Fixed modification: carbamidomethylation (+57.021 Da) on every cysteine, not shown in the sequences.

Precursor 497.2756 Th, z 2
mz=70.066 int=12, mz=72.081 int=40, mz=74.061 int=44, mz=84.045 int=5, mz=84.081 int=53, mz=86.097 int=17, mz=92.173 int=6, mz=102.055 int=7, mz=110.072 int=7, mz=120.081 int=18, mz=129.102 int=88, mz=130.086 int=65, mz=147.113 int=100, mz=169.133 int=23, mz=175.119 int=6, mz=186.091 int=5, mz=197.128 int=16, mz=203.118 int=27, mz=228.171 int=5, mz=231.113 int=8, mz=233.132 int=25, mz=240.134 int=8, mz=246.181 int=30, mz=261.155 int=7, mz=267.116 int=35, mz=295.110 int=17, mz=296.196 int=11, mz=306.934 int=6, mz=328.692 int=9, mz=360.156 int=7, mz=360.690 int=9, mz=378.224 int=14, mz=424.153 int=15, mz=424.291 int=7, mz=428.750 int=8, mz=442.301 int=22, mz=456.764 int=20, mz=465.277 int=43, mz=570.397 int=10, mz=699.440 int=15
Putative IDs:
  M(ox)FEKPVVK [confident]
Formula: C46H76N10O12S
Bonds covered: 5 of 7
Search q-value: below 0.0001
From protein: Polyribonucleotide nucleotidyltransferase (pnp, B6ENE6)
Residues: 1-8
Fragment annotation:
* 147.113 = y1
* 246.181 = y2
* 442.301 = y4
* 570.397 = y5
* 699.440 = y6
* 295.110 = b2
* 424.153 = b3
* 129.102 = y1-H2O
* 130.086 = y1-NH3
* 228.171 = y2-H2O
* 424.291 = y4-H2O
* 231.113 = b2-CH4SO
* 360.156 = b3-CH4SO
* 267.116 = a2
* 465.277 = parent-CH4SO++
* 169.133 = int. PV-CO
* 197.128 = int. PV
* 296.196 = int. PVV
* 70.066 = imm. P
* 72.081 = imm. V
* 84.045 = imm. E-H2O
* 84.081 = imm. K-NH3
* 102.055 = imm. E
* 120.081 = imm. F

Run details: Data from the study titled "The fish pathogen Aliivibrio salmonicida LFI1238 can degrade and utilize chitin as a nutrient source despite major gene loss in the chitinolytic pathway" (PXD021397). The material is from Aliivibrio salmonicida LFI1238. Recorded for this sample: strain: LFI1238; medium: minimal medium with 1% beta-chitin as sole carbon source; time: mid-exponential phase. The digestion used trypsin. Tandem mass spectra were obtained on Q Exactive by means of HCD fragmentation.